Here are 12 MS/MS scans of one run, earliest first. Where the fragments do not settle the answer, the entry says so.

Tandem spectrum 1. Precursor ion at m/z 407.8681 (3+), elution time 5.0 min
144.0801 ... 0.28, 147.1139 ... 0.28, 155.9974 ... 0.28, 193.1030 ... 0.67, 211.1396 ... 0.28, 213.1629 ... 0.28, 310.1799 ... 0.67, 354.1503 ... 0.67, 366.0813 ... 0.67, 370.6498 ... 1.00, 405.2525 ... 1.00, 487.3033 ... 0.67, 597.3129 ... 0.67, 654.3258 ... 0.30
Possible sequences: not identified

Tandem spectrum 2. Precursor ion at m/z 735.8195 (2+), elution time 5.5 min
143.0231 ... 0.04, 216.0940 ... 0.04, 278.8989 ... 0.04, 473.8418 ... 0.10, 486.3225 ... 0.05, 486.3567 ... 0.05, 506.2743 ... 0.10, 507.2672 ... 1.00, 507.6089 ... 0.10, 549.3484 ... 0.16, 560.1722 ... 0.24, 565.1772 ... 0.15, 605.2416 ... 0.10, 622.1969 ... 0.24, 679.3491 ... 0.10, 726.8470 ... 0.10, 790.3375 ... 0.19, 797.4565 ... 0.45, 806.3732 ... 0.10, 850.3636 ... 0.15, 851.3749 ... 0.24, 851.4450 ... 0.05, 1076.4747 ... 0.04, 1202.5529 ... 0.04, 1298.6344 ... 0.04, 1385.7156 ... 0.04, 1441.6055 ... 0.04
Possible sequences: no confident match

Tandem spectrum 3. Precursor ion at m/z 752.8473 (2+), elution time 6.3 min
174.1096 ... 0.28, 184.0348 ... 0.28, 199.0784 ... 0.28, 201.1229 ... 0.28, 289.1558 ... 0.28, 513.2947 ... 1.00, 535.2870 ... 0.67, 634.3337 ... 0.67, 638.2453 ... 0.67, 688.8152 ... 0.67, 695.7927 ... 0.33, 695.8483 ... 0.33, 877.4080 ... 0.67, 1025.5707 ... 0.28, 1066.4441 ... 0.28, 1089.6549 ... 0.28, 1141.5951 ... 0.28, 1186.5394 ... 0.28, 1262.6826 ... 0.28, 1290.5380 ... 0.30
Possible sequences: unassigned

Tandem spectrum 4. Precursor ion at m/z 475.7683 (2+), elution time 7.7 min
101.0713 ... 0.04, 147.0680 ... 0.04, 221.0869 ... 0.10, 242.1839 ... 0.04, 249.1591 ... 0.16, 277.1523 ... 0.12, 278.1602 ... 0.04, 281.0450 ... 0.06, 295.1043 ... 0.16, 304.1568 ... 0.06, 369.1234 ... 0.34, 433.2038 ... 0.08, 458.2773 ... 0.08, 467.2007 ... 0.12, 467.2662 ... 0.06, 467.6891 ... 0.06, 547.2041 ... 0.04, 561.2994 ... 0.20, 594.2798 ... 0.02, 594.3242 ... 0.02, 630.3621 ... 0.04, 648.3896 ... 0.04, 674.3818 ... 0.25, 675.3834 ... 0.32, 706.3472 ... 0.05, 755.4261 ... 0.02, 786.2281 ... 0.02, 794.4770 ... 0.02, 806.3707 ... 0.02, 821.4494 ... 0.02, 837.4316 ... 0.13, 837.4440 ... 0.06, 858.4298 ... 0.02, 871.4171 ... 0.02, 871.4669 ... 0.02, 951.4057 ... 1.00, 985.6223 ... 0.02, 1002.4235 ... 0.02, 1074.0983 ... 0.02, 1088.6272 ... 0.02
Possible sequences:
1) LYIKEER (confidence 90%)
Calculated mass: 949.5233 Da; Intensity explained: 24%; Backbone bonds with an ion: 5 of 6
Identified fragments:
101.0713 ... 0.04 none, 147.0680 ... 0.04 none, 221.0869 ... 0.10 none, 242.1839 ... 0.04 none, 249.1591 ... 0.16 a2, 277.1523 ... 0.12 b2, 278.1602 ... 0.04 none, 281.0450 ... 0.06 none, 295.1043 ... 0.16 none, 304.1568 ... 0.06 y2, 369.1234 ... 0.34 none, 433.2038 ... 0.08 y3, 458.2773 ... 0.08 none, 467.2007 ... 0.12 none, 467.2662 ... 0.06 none, 467.6891 ... 0.06 none, 547.2041 ... 0.04 none, 561.2994 ... 0.20 y4, 594.2798 ... 0.02 none, 594.3242 ... 0.02 none, 630.3621 ... 0.04 none, 648.3896 ... 0.04 none, 674.3818 ... 0.25 y5, 675.3834 ... 0.32 none, 706.3472 ... 0.05 none, 755.4261 ... 0.02 none, 786.2281 ... 0.02 none, 794.4770 ... 0.02 none, 806.3707 ... 0.02 none, 821.4494 ... 0.02 none, 837.4316 ... 0.13 none, 837.4440 ... 0.06 y6, 858.4298 ... 0.02 none, 871.4171 ... 0.02 none, 871.4669 ... 0.02 none, 951.4057 ... 1.00 none, 985.6223 ... 0.02 none, 1002.4235 ... 0.02 none, 1074.0983 ... 0.02 none, 1088.6272 ... 0.02 none

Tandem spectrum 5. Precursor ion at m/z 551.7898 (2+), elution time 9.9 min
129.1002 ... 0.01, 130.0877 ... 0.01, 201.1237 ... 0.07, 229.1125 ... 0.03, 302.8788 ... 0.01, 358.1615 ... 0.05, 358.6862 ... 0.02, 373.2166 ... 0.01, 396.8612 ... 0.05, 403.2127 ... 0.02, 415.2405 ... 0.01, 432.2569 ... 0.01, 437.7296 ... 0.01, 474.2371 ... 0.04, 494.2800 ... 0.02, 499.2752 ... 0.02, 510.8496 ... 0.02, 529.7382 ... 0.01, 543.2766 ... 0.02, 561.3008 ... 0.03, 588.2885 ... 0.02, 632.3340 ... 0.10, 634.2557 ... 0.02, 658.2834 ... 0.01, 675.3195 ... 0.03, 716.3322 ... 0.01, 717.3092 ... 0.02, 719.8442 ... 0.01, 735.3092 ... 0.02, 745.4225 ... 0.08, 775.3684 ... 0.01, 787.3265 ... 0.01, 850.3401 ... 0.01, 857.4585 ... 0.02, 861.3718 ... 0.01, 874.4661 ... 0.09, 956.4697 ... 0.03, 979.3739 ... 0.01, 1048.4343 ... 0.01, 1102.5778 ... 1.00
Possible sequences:
1) DLEIAEREK (confidence 99%)
Calculated mass: 1101.5666 Da; Intensity explained: 75%; Backbone bonds with an ion: 7 of 8
Identified fragments:
129.1002 ... 0.01 none, 130.0877 ... 0.01 y1-NH3, 201.1237 ... 0.07 a2, 229.1125 ... 0.03 none, 302.8788 ... 0.01 none, 358.1615 ... 0.05 b3, 358.6862 ... 0.02 none, 373.2166 ... 0.01 y6 2+, 396.8612 ... 0.05 none, 403.2127 ... 0.02 none, 415.2405 ... 0.01 none, 432.2569 ... 0.01 y3, 437.7296 ... 0.01 none, 474.2371 ... 0.04 none, 494.2800 ... 0.02 y8 2+, 499.2752 ... 0.02 none, 510.8496 ... 0.02 none, 529.7382 ... 0.01 none, 543.2766 ... 0.02 precursor-NH3 2+, 561.3008 ... 0.03 y4, 588.2885 ... 0.02 none, 632.3340 ... 0.10 y5, 634.2557 ... 0.02 none, 658.2834 ... 0.01 none, 675.3195 ... 0.03 none, 716.3322 ... 0.01 none, 717.3092 ... 0.02 none, 719.8442 ... 0.01 none, 735.3092 ... 0.02 none, 745.4225 ... 0.08 y6, 775.3684 ... 0.01 none, 787.3265 ... 0.01 none, 850.3401 ... 0.01 none, 857.4585 ... 0.02 none, 861.3718 ... 0.01 none, 874.4661 ... 0.09 y7, 956.4697 ... 0.03 b8, 979.3739 ... 0.01 none, 1048.4343 ... 0.01 none, 1102.5778 ... 1.00 precursor

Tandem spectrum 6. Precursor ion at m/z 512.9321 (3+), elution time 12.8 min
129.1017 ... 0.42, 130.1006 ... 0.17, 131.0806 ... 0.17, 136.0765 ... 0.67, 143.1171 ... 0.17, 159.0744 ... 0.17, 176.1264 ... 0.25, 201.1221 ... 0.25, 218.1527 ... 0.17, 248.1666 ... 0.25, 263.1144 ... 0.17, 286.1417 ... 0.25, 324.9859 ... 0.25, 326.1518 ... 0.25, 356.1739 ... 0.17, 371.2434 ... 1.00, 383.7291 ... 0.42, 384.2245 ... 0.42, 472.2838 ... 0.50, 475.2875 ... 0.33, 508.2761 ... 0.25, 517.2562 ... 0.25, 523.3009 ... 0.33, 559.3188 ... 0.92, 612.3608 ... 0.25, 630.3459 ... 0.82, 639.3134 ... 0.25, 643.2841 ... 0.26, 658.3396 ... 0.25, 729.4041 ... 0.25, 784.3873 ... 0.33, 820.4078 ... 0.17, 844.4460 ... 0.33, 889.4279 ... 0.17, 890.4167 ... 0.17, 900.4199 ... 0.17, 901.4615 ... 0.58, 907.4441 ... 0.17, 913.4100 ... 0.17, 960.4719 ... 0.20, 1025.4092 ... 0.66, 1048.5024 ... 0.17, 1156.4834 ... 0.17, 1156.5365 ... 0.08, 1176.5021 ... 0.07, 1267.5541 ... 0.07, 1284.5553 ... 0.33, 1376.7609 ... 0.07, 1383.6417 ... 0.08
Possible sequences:
1) LFSHTAYSASTPVR (confidence 75%)
Identified fragments:
129.1017 ... 0.42 none, 130.1006 ... 0.17 none, 131.0806 ... 0.17 none, 136.0765 ... 0.67 Y immonium, 143.1171 ... 0.17 none, 159.0744 ... 0.17 none, 176.1264 ... 0.25 none, 201.1221 ... 0.25 none, 218.1527 ... 0.17 none, 248.1666 ... 0.25 none, 263.1144 ... 0.17 none, 286.1417 ... 0.25 int(STP), 324.9859 ... 0.25 none, 326.1518 ... 0.25 none, 356.1739 ... 0.17 none, 371.2434 ... 1.00 y3, 383.7291 ... 0.42 none, 384.2245 ... 0.42 none, 472.2838 ... 0.50 y4, 475.2875 ... 0.33 none, 508.2761 ... 0.25 none, 517.2562 ... 0.25 none, 523.3009 ... 0.33 none, 559.3188 ... 0.92 y5, 612.3608 ... 0.25 none, 630.3459 ... 0.82 y6, 639.3134 ... 0.25 b6-H2O, 643.2841 ... 0.26 none, 658.3396 ... 0.25 none, 729.4041 ... 0.25 none, 784.3873 ... 0.33 none, 820.4078 ... 0.17 b7, 844.4460 ... 0.33 none, 889.4279 ... 0.17 b8-H2O, 890.4167 ... 0.17 none, 900.4199 ... 0.17 none, 901.4615 ... 0.58 none, 907.4441 ... 0.17 b8, 913.4100 ... 0.17 none, 960.4719 ... 0.20 b9-H2O, 1025.4092 ... 0.66 none, 1048.5024 ... 0.17 none, 1156.4834 ... 0.17 none, 1156.5365 ... 0.08 none, 1176.5021 ... 0.07 none, 1267.5541 ... 0.07 none, 1284.5553 ... 0.33 none, 1376.7609 ... 0.07 none, 1383.6417 ... 0.08 none

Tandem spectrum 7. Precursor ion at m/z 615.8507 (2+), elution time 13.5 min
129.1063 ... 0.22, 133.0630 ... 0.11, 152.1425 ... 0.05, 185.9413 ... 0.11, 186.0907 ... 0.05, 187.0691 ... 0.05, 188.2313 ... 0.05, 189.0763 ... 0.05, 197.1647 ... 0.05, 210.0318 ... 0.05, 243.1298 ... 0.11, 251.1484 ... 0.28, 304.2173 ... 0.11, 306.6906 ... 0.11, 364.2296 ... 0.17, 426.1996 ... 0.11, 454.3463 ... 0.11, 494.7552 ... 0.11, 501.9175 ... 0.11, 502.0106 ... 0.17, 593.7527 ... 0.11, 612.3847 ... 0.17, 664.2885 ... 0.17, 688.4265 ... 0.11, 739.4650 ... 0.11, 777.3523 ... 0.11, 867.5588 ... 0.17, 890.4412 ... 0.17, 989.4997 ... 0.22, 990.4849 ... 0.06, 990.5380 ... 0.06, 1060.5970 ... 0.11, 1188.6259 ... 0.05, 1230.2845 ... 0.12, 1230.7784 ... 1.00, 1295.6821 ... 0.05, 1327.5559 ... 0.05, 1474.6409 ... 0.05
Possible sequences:
1) KIVILGDGAC(cam)GK (confidence 60%)
Identified fragments:
129.1063 ... 0.22 none, 133.0630 ... 0.11 none, 152.1425 ... 0.05 none, 185.9413 ... 0.11 none, 186.0907 ... 0.05 none, 187.0691 ... 0.05 none, 188.2313 ... 0.05 none, 189.0763 ... 0.05 none, 197.1647 ... 0.05 none, 210.0318 ... 0.05 none, 243.1298 ... 0.11 none, 251.1484 ... 0.28 none, 304.2173 ... 0.11 b6-NH3 2+, 306.6906 ... 0.11 none, 364.2296 ... 0.17 none, 426.1996 ... 0.11 none, 454.3463 ... 0.11 b4, 494.7552 ... 0.11 none, 501.9175 ... 0.11 none, 502.0106 ... 0.17 none, 593.7527 ... 0.11 none, 612.3847 ... 0.17 none, 664.2885 ... 0.17 none, 688.4265 ... 0.11 none, 739.4650 ... 0.11 b7, 777.3523 ... 0.11 y8, 867.5588 ... 0.17 none, 890.4412 ... 0.17 y9, 989.4997 ... 0.22 y10, 990.4849 ... 0.06 none, 990.5380 ... 0.06 none, 1060.5970 ... 0.11 none, 1188.6259 ... 0.05 none, 1230.2845 ... 0.12 none, 1230.7784 ... 1.00 none, 1295.6821 ... 0.05 none, 1327.5559 ... 0.05 none, 1474.6409 ... 0.05 none

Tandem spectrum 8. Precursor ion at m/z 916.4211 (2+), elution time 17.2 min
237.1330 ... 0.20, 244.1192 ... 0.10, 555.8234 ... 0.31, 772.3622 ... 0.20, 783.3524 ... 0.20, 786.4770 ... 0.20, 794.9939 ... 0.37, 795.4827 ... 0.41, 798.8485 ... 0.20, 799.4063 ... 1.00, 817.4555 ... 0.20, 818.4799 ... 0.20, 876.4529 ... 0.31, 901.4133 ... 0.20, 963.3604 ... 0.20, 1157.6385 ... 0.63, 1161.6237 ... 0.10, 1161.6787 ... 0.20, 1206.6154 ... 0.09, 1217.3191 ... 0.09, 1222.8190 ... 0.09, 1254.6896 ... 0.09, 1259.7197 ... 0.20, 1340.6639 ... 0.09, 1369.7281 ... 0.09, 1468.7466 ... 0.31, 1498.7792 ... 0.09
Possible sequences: not identified

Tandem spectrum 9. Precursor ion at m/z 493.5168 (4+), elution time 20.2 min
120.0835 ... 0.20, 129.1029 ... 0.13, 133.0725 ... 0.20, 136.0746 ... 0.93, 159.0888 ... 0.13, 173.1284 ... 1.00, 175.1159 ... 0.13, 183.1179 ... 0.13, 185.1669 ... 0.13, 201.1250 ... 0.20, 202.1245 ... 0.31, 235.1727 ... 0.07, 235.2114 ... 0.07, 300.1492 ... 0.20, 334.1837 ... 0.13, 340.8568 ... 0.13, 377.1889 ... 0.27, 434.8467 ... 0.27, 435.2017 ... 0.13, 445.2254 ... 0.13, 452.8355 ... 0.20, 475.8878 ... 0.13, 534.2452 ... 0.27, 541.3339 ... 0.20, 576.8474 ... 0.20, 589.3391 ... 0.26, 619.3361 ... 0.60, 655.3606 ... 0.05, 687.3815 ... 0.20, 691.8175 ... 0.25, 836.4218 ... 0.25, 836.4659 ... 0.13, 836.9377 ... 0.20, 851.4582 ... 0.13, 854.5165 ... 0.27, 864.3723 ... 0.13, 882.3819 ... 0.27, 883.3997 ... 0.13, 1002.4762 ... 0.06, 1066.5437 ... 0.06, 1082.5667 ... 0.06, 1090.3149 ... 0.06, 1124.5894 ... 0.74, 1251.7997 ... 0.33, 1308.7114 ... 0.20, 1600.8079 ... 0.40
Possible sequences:
1) TVVAEYAIAQSLREHQR (confidence 85%)
Calculated mass: 1970.0334 Da; Intensity explained: 42%; Backbone bonds with an ion: 7 of 16
Identified fragments:
120.0835 ... 0.20 none, 129.1029 ... 0.13 none, 133.0725 ... 0.20 none, 136.0746 ... 0.93 Y immonium, 159.0888 ... 0.13 none, 173.1284 ... 1.00 a2, 175.1159 ... 0.13 y1, 183.1179 ... 0.13 none, 185.1669 ... 0.13 none, 201.1250 ... 0.20 b2, 202.1245 ... 0.31 none, 235.1727 ... 0.07 none, 235.2114 ... 0.07 none, 300.1492 ... 0.20 none, 334.1837 ... 0.13 none, 340.8568 ... 0.13 none, 377.1889 ... 0.27 none, 434.8467 ... 0.27 none, 435.2017 ... 0.13 none, 445.2254 ... 0.13 none, 452.8355 ... 0.20 none, 475.8878 ... 0.13 none, 534.2452 ... 0.27 none, 541.3339 ... 0.20 none, 576.8474 ... 0.20 none, 589.3391 ... 0.26 none, 619.3361 ... 0.60 y10 2+, 655.3606 ... 0.05 none, 687.3815 ... 0.20 none, 691.8175 ... 0.25 none, 836.4218 ... 0.25 y14 2+, 836.4659 ... 0.13 none, 836.9377 ... 0.20 none, 851.4582 ... 0.13 none, 854.5165 ... 0.27 none, 864.3723 ... 0.13 none, 882.3819 ... 0.27 none, 883.3997 ... 0.13 none, 1002.4762 ... 0.06 none, 1066.5437 ... 0.06 none, 1082.5667 ... 0.06 none, 1090.3149 ... 0.06 none, 1124.5894 ... 0.74 y9, 1251.7997 ... 0.33 none, 1308.7114 ... 0.20 y11, 1600.8079 ... 0.40 y13

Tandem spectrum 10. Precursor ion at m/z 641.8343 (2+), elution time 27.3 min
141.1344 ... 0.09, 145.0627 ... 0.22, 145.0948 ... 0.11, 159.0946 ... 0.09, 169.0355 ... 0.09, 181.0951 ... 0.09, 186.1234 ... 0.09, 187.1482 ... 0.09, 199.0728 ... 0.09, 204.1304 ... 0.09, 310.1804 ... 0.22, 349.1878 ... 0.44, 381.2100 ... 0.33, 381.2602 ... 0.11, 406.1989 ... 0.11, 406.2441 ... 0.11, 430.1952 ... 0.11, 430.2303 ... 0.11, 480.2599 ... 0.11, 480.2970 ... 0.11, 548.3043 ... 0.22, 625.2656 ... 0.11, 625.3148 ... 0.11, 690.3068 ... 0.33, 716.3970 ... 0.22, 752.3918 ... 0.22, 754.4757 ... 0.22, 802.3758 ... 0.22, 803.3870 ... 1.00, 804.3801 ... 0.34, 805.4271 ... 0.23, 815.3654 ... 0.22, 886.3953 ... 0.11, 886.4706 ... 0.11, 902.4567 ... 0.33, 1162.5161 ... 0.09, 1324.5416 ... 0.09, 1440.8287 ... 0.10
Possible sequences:
1) (pyro)-QVVAVLEEQER (confidence 65%)
Identified fragments:
141.1344 ... 0.09 none, 145.0627 ... 0.22 none, 145.0948 ... 0.11 none, 159.0946 ... 0.09 none, 169.0355 ... 0.09 none, 181.0951 ... 0.09 none, 186.1234 ... 0.09 none, 187.1482 ... 0.09 none, 199.0728 ... 0.09 none, 204.1304 ... 0.09 none, 310.1804 ... 0.22 b3, 349.1878 ... 0.44 none, 381.2100 ... 0.33 b4, 381.2602 ... 0.11 none, 406.1989 ... 0.11 none, 406.2441 ... 0.11 none, 430.1952 ... 0.11 none, 430.2303 ... 0.11 none, 480.2599 ... 0.11 none, 480.2970 ... 0.11 none, 548.3043 ... 0.22 none, 625.2656 ... 0.11 none, 625.3148 ... 0.11 none, 690.3068 ... 0.33 y5, 716.3970 ... 0.22 none, 752.3918 ... 0.22 none, 754.4757 ... 0.22 none, 802.3758 ... 0.22 none, 803.3870 ... 1.00 y6, 804.3801 ... 0.34 none, 805.4271 ... 0.23 none, 815.3654 ... 0.22 none, 886.3953 ... 0.11 none, 886.4706 ... 0.11 none, 902.4567 ... 0.33 y7, 1162.5161 ... 0.09 none, 1324.5416 ... 0.09 none, 1440.8287 ... 0.10 none

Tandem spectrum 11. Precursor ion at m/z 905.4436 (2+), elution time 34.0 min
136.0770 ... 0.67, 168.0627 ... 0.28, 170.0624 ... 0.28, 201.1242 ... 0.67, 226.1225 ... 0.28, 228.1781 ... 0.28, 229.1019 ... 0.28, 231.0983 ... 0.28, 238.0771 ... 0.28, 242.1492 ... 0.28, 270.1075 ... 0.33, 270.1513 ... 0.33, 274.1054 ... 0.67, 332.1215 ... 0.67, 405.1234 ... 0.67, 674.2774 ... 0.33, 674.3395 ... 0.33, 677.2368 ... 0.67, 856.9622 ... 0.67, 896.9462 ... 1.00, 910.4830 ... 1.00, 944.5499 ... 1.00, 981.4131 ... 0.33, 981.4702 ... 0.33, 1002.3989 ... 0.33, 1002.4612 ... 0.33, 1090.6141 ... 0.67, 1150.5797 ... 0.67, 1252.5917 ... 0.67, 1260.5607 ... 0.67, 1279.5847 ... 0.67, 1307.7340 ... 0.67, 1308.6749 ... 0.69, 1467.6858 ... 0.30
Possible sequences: not identified

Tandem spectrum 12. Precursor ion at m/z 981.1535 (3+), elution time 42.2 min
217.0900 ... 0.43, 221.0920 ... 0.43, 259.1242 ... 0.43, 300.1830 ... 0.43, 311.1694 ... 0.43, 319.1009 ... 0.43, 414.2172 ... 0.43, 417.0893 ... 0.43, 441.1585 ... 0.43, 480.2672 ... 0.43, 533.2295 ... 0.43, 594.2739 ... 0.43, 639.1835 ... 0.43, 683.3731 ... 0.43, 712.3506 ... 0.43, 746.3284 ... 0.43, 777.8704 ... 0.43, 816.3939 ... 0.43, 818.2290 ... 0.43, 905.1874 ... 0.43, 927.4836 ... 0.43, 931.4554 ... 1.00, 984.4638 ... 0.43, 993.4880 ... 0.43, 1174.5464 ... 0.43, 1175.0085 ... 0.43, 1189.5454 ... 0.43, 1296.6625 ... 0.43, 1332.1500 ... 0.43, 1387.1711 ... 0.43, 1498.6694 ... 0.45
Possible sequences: not identified

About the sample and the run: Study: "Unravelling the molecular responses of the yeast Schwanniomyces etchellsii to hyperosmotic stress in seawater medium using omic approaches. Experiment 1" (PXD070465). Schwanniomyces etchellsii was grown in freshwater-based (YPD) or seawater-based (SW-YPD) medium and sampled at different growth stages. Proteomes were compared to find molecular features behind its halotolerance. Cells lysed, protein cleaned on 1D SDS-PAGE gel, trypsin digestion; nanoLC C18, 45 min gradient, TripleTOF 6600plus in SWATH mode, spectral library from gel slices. Conditions of this sample: organism: Schwanniomyces etchellsii; strain: CECT 11406; material: yeast cells. The peptides come from proteins digested with trypsin. Analysis was carried out on TripleTOF 6600+.